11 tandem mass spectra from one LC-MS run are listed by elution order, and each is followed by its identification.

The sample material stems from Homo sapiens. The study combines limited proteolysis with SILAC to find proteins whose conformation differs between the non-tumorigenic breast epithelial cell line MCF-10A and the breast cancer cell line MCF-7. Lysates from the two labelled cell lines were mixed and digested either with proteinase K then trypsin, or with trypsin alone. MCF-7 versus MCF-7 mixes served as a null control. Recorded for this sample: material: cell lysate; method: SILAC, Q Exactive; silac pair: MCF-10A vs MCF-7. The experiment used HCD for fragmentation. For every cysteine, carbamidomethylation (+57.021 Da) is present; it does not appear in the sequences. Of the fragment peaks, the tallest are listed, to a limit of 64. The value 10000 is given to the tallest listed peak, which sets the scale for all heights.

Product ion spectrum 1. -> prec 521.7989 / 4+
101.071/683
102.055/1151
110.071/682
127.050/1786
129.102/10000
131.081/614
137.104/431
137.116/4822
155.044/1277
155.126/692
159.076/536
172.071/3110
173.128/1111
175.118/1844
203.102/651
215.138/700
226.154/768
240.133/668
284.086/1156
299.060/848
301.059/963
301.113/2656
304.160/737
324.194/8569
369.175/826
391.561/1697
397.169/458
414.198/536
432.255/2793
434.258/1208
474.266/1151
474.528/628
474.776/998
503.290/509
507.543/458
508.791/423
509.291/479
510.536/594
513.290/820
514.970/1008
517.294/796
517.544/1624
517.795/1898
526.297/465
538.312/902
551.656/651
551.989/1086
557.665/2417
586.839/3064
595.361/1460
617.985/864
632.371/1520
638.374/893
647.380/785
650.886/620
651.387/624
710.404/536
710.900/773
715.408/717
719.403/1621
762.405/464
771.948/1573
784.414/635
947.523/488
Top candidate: GNEIKLEKPKGKDSKKER (prob. 0.99)
Modified residues: none | Bonds covered: 15 of 17 | Species: Homo sapiens | Stretches of unproven order: G11-K12, S14-K15
Assignments: 102.06: E immonium, 155.04: b2-NH3, 172.07: b2, 175.12: y1, 226.15: int(KP), 284.09: b3-NH3, 301.11: b3, 304.16: y2, 324.19: y5++, 391.56: y10+++, 397.17: b4-NH3, 414.20: b4, 432.26: y3, 434.26: y11+++, 474.27: y8++, 507.54: y17++++, 514.97: y13+++, 517.29: precursor-H2O++++, 517.54: precursor-NH3++++, 517.80: precursor-NH3++++ isotope, 526.30: int(PKGKD), 538.31: y9++, 557.67: y14+++, 586.84: y10++, 595.36: y15+++, 638.37: y16+++, 647.38: y5, 650.89: y11++, 651.39: y11++ isotope, 710.40: b13-H2O++, 710.90: b13-H2O++ isotope, 715.41: y12++, 719.40: b13++, 762.41: y6, 771.95: y13++, 784.41: b7, 947.52: y8

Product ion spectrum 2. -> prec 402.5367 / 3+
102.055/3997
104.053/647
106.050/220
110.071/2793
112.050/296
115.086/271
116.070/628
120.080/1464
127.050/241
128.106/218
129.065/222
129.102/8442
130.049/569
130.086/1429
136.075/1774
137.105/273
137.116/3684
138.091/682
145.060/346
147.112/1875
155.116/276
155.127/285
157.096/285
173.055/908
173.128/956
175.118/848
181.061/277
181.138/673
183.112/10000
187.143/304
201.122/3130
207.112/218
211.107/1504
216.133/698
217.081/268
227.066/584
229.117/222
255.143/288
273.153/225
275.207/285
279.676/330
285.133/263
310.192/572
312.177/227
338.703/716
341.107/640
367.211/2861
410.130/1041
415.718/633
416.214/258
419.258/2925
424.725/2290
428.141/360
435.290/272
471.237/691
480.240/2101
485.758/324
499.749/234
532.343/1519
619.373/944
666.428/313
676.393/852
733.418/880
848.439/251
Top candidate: EVEN(deam)GGSLGSKK (prob. 0.99)
Modified residues: deamidation on N4 | Bonds covered: 9 of 11 | Species: Homo sapiens | Stretches of unproven order: E1-V2, G9-S10
Assignments: 102.06: a1, 129.10: y1-H2O, 130.09: y1-NH3, 147.11: y1, 201.12: a2, 211.11: b2-H2O, 229.12: b2, 255.14: int(GSK-H2O), 273.15: int(GSK), 275.21: y2, 310.19: y6++, 338.70: y7++, 367.21: y8++, 415.72: y9-H2O++, 416.21: y9-NH3++, 419.26: y4, 424.73: y9++, 480.24: y10-H2O++, 532.34: y5, 619.37: y6, 676.39: y7, 733.42: y8, 848.44: y9

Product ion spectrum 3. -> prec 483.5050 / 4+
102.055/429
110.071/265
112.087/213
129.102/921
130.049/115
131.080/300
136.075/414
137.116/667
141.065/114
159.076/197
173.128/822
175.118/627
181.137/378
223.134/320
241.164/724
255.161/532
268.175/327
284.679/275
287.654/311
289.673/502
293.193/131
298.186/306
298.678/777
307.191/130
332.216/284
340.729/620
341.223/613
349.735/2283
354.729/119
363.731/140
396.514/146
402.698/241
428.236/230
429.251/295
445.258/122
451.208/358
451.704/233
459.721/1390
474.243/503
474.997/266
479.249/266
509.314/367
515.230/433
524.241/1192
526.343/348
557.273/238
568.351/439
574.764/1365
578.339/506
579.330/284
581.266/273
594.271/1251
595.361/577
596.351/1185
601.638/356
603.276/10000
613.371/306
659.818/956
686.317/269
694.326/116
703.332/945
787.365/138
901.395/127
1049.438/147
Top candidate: KRLQSIGTENTEENRR (prob. 0.99)
Modified residues: none | Bonds covered: 11 of 15 | Species: Homo sapiens | Stretches of unproven order: R2-Q4, T11-E12, N14-R15
Assignments: 102.06: E immonium, 112.09: R-NH3 immonium, 131.08: int(GT-CO), 141.07: int(GT-H2O), 159.08: int(GT), 175.12: y1, 223.13: y3++, 255.16: b4-NH3++, 268.18: b2-NH3, 287.65: y4++, 298.19: b5-H2O++, 298.68: b5-NH3++, 307.19: b5++, 354.73: b6-H2O++, 363.73: b6++, 402.70: y6++, 428.24: y3-NH3, 445.26: y3, 451.21: y7-NH3++, 459.72: y7++, 479.25: precursor-NH3++++, 509.31: b4-NH3, 515.23: y8-H2O++, 524.24: y8++, 526.34: b4, 557.27: y4-NH3, 574.76: y9++, 594.27: y10-H2O++, 595.36: b5-H2O, 596.35: b5-NH3, 601.64: y15+++, 603.28: y10++, 613.37: b5, 659.82: y11++, 686.32: y5-NH3, 694.33: y12-H2O++, 703.33: y12++, 787.37: y6-NH3

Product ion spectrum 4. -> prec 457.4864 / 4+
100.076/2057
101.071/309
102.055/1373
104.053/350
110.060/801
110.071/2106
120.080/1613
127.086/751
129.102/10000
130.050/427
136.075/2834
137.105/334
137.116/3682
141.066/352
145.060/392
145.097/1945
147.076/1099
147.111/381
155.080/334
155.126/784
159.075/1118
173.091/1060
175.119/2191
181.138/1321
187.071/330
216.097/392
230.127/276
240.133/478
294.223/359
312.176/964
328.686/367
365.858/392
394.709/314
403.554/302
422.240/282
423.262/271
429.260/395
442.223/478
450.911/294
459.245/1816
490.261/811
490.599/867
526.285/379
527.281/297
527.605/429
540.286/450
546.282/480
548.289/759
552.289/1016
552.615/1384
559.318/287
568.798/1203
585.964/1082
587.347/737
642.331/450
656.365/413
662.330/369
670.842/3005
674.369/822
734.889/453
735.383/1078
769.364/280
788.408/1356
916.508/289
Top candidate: ATGEKGFGYKNSKFHR (prob. 0.99)
Modified residues: none | Bonds covered: 14 of 15 | Species: Homo sapiens | Stretches of unproven order: G3-E4
Assignments: 102.06: E immonium, 110.07: H immonium, 120.08: F immonium, 136.08: Y immonium, 141.07: int(TG-H2O), 145.10: a2, 155.08: b2-H2O, 159.08: int(TG), 173.09: b2, 175.12: y1, 187.07: int(GE), 230.13: y3++, 312.18: y2, 328.69: y5-H2O++, 394.71: y6++, 442.22: y3-NH3, 459.25: y3, 490.26: y12+++, 490.60: y12+++ isotope, 540.29: y8++, 552.29: y14+++, 568.80: y9++, 585.96: y15+++, 587.35: y4, 642.33: y10++, 656.37: y5-H2O, 662.33: y11-NH3++, 670.84: y11++, 674.37: y5, 734.89: y12++, 788.41: y6, 916.51: y7

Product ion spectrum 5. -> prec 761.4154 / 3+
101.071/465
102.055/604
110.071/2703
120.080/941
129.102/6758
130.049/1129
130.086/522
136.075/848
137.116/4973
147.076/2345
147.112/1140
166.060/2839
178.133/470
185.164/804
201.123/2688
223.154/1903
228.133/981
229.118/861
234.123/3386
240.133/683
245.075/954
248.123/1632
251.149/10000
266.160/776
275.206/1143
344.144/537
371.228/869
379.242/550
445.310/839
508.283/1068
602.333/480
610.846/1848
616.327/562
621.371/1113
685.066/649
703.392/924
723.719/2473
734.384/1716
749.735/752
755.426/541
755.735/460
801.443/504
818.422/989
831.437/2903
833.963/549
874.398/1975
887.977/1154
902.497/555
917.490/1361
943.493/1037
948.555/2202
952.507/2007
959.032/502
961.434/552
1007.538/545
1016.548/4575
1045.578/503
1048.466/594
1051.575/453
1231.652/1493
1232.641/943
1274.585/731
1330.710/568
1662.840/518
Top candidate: LHKELPSFVGEKVDEEGLKK (prob. 0.99)
Modified residues: none | Bonds covered: 14 of 19 | Species: Homo sapiens | Stretches of unproven order: P6-F8, G10-E11, G17-L18
Assignments: 102.06: E immonium, 110.07: H immonium, 120.08: F immonium, 129.10: y1-H2O, 130.09: y1-NH3, 147.11: y1, 223.15: a2, 245.08: int(DE), 251.15: b2, 266.16: int(HK), 275.21: y2, 344.14: int(VDE), 371.23: int(KEL), 379.24: b3, 445.31: y4, 508.28: b4, 616.33: y11++, 621.37: b5, 703.39: y6, 723.72: y19+++, 755.74: precursor-NH3+++, 818.42: y7, 831.44: y15++, 887.98: y16++, 917.49: y8, 943.49: y17-H2O++, 952.51: b8, 1007.54: y18-H2O++, 1016.55: y18++, 1045.58: y9, 1051.58: b9, 1231.65: y11, 1330.71: y12

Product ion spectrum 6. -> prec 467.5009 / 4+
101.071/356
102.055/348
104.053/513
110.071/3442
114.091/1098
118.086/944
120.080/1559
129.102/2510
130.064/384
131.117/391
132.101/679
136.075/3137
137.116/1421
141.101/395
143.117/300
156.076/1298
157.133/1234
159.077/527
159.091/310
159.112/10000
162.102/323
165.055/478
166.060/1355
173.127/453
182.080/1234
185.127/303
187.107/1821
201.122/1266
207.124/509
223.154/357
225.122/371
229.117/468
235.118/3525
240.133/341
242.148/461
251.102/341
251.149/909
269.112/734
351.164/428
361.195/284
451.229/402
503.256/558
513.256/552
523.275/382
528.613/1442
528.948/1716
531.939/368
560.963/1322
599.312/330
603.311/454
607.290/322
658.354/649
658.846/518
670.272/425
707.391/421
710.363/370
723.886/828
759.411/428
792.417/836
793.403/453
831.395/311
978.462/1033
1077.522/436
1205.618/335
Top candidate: SVPHLQKVFDRYKSY (prob. 0.99)
Modified residues: none | Bonds covered: 9 of 14 | Stretches of unproven order: S1-V2, L5-Q6, D10-K13
Assignments: 101.07: Q immonium, 110.07: H immonium, 120.08: F immonium, 136.08: Y immonium, 159.11: a2, 182.08: y1, 187.11: b2, 207.12: int(PH-CO), 223.15: int(HL-CO), 235.12: int(PH), 242.15: int(LQ), 251.10: y2-H2O, 251.15: int(HL), 269.11: y2, 528.61: y12+++, 528.95: y12+++ isotope, 560.96: y13+++, 603.31: y9++, 723.89: y11++, 792.42: y12++, 831.40: y6, 978.46: y7, 1077.52: y8, 1205.62: y9

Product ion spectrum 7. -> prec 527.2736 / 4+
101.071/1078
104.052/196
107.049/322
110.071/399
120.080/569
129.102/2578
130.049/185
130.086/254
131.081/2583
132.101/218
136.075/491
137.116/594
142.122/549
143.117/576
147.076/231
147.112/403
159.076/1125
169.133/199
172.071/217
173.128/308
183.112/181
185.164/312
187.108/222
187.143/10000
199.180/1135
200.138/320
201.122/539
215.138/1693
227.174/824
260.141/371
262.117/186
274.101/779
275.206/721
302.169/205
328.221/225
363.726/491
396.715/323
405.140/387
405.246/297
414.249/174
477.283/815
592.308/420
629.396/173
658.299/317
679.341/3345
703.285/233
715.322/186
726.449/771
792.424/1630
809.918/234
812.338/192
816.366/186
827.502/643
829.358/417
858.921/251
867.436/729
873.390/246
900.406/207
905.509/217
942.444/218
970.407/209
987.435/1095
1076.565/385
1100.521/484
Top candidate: TISAN(deam)GDKEIGNIISDAMKK (prob. 0.98)
Modified residues: deamidation on N5 | Bonds covered: 12 of 19 | Species: Homo sapiens | Stretches of unproven order: T1-I2, G6-I10, G11-N12, A17-M18
Assignments: 104.05: M immonium, 129.10: y1-H2O, 130.09: y1-NH3, 131.08: int(SA-CO), 147.11: y1, 159.08: int(SA), 172.07: int(GN), 173.13: int(IS-CO), 183.11: int(IS-H2O), 187.14: a2, 199.18: int(II-CO), 201.12: int(IS), 215.14: b2, 227.17: int(II), 260.14: int(MK), 274.10: int(SAN(deam)), 275.21: y2, 302.17: b3, 396.72: y7++, 405.14: int(SDAM), 477.28: y4, 592.31: y5, 679.34: y6, 792.42: y7, 809.92: y15++, 858.92: y16-NH3++, 867.44: y16++, 905.51: y8, 1076.57: y10

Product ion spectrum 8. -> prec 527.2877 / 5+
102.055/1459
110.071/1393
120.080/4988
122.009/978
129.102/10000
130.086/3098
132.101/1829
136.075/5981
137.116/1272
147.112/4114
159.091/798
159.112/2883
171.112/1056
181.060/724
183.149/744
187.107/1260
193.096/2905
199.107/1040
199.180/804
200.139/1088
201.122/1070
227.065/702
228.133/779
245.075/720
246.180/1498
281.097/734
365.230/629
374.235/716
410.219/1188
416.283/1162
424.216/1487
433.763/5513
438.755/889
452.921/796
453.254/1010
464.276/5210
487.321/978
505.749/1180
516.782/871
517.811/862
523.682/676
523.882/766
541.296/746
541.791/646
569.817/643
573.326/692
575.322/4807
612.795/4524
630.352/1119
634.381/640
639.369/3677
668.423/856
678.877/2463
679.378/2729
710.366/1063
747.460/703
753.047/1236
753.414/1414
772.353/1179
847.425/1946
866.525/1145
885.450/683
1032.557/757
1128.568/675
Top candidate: EDLLKEHYVDLKDRPFFAGLVK (prob. 0.99)
Modified residues: none | Bonds covered: 9 of 21 | Species: Homo sapiens | Stretches of unproven order: E1-D2, L3-D10, R14-F17, G19-L20
Assignments: 102.06: a1, 110.07: H immonium, 120.08: F immonium, 129.10: y1-H2O, 130.09: y1-NH3, 136.08: Y immonium, 147.11: y1, 171.11: int(GL), 227.07: b2-H2O, 245.08: b2, 246.18: y2, 416.28: y4, 424.22: b7-H2O++, 464.28: y12+++, 487.32: y5, 505.75: b8-H2O++, 517.81: y9++, 523.68: precursor-H2O^5, 523.88: precursor-NH3^5, 575.32: y10++, 612.80: b10-H2O++, 639.37: y11++, 710.37: b6-H2O, 847.43: b7-H2O, 1128.57: b19-H2O++

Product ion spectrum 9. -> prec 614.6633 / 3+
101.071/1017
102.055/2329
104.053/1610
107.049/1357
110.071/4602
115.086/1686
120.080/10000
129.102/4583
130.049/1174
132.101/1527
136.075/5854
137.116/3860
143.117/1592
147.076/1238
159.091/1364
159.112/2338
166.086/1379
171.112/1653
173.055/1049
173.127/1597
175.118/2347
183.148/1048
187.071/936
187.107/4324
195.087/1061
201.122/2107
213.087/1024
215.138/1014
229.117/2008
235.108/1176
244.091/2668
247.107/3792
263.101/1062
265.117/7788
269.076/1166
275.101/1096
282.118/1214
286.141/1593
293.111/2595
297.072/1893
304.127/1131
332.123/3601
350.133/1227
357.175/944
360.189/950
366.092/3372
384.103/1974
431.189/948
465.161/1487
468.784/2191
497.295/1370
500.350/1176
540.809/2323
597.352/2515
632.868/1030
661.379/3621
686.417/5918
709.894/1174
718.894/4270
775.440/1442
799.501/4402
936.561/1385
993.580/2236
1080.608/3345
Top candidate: EYIDGALSGHLGEVLIR (prob. 0.99)
Modified residues: none | Bonds covered: 12 of 16 | Species: Homo sapiens | Stretches of unproven order: E1-Y2, G12-E13, V14-I16
Assignments: 102.06: a1, 110.07: H immonium, 136.08: Y immonium, 143.12: int(LG-CO), 171.11: int(LG), 173.06: int(DG), 173.13: int(LS-CO), 175.12: y1, 187.07: int(GE), 195.09: int(GH), 201.12: int(LS), 229.12: int(ID), 244.09: int(DGA), 265.12: a2, 275.10: b2-H2O, 282.12: int(SGH), 293.11: b2, 357.18: int(IDGA), 468.78: y8++, 497.30: y9++, 500.35: y4, 540.81: y10++, 597.35: y11++, 632.87: y12++, 661.38: y13++, 686.42: y6, 709.89: y14-H2O++, 718.89: y14++, 775.44: y15++, 799.50: y7, 936.56: y8, 993.58: y9, 1080.61: y10

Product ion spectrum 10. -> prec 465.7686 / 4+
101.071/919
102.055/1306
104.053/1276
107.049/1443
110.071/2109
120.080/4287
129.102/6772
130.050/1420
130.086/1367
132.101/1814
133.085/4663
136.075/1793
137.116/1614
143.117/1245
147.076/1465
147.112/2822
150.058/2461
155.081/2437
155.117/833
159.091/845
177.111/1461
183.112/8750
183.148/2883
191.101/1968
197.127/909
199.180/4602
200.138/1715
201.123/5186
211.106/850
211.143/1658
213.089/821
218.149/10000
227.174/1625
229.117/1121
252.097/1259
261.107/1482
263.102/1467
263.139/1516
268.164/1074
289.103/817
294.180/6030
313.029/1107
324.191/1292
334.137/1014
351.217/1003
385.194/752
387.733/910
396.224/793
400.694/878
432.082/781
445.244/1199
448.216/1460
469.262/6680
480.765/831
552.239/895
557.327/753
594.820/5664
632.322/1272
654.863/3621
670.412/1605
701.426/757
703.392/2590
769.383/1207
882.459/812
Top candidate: EVLLPGLQKLHDALDAK (prob. 0.99)
Modified residues: none | Bonds covered: 8 of 16 | Species: Homo sapiens | Stretches of unproven order: E1-V2, G6-K9, D12-D15
Assignments: 101.07: Q immonium, 102.06: a1, 110.07: H immonium, 129.10: y1-H2O, 130.09: y1-NH3, 147.11: y1, 200.14: y2-H2O, 201.12: a2, 211.11: b2-H2O, 218.15: y2, 229.12: b2, 268.16: int(LPG), 324.19: b3-H2O, 385.19: y7++, 396.22: int(PGLQ), 469.26: y13+++, 632.32: y6, 654.86: y12++, 703.39: y13++, 769.38: y7, 882.46: y8

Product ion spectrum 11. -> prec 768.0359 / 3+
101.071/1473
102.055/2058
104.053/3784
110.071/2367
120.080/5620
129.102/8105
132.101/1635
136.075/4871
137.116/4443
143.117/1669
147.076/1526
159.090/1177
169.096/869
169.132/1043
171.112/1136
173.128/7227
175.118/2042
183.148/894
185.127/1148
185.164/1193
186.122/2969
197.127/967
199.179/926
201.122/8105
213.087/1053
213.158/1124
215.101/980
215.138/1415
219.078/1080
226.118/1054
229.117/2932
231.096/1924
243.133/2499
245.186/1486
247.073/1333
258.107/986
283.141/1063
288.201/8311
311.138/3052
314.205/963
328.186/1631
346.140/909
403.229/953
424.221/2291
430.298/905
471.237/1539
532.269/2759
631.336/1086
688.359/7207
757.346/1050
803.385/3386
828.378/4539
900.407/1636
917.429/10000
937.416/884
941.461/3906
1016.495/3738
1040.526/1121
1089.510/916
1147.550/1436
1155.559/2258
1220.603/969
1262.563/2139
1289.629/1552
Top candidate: GKDQQEAALVDMVNDGVEDLR (prob. 0.99)
Modified residues: none | Bonds covered: 15 of 20 | Species: Homo sapiens | Stretches of unproven order: G1-K2, D3-A7
Assignments: 101.07: Q immonium, 102.06: E immonium, 104.05: M immonium, 169.10: b2-NH3, 175.12: y1, 185.13: int(AL), 185.16: int(LV-CO), 186.12: b2, 201.12: int(VE-CO), 213.16: int(LV), 215.10: int(VD), 219.08: int(DM-CO), 229.12: int(VE), 247.07: int(DM), 258.11: int(QE), 283.14: b3-H2O, 288.20: y2, 328.19: int(LVD), 346.14: int(VDM), 403.23: y3, 471.24: b9++, 532.27: y4, 631.34: y5, 688.36: y6, 757.35: b7, 803.39: y7, 828.38: b8, 900.41: y8-NH3, 917.43: y8, 941.46: b9, 1016.50: y9, 1040.53: b10, 1155.56: b11, 1262.56: y11